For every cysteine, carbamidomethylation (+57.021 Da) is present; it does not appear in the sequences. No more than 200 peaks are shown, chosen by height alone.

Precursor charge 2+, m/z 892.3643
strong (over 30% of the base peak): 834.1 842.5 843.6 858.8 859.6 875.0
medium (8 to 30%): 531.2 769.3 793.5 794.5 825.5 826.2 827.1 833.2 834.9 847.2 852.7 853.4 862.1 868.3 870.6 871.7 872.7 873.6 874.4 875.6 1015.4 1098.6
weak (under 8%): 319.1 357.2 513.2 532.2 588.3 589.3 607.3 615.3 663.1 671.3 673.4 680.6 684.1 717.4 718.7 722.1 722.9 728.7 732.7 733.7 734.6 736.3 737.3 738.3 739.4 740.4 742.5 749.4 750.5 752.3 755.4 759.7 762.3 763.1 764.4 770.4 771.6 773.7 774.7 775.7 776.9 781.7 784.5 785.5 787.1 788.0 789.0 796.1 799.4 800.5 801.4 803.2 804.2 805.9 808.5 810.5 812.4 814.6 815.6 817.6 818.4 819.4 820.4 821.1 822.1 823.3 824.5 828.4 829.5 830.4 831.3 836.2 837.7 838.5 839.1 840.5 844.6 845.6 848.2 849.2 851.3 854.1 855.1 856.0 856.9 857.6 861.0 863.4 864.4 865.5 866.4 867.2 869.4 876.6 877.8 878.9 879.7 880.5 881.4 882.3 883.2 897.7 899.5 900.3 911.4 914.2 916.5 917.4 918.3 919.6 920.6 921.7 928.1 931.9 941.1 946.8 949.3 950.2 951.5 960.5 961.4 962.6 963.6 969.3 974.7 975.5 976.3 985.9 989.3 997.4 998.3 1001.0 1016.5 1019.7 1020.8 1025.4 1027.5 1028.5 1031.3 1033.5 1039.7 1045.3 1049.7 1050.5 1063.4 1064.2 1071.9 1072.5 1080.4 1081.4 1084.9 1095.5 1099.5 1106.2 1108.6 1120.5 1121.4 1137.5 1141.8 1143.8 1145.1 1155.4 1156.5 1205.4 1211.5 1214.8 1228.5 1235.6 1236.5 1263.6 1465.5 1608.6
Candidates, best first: {"YKNS(ph)LETVGT(ph)PDSGR": "85%", "anything else": "15%"}
Molecular formula: C68H112N20O32P2; Monoisotopic mass: 1782.7227 Da; Error: -4.8 ppm; Matched intensity: 18%; Backbone bonds with an ion: 6 of 14; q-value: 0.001; From protein: Synaptotagmin-7 (Syt7, Q9R0N7); Residues: 49-63
Interpreted peaks: {"319.1": "y3", "531.2": "y5", "532.2": "y5+i", "588.3": "b5-H3PO4", "717.4": "b6-H3PO4", "769.3": "y7", "818.4": "b7-H3PO4", "819.4": "b7-H3PO4+i", "843.6": "prec-H3PO4²⁺", "851.3": "y8-NH3", "868.3": "y8", "869.4": "y8+i", "916.5": "b7", "969.3": "y9", "997.4": "b8-H2O", "998.3": "b8-H2O+i", "1015.4": "b8", "1016.5": "b8+i", "1080.4": "y10-H2O", "1081.4": "y10-H2O+i", "1098.6": "y10", "1099.5": "y10+i", "1155.4": "b10-H3PO4", "1156.5": "b10-H3PO4+i", "1465.5": "b12"}

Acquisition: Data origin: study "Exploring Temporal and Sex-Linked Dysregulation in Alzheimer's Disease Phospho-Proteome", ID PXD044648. The sample material stems from Mus musculus. Experimental condition: material: hippocampus; time: 9 months of age; extract: TiO2-enriched phosphopeptides. Proteolytic enzyme: trypsin. The spectra come from LTQ Orbitrap Elite, and fragmentation was by CID. Fragment tolerance: 0.5 m/z.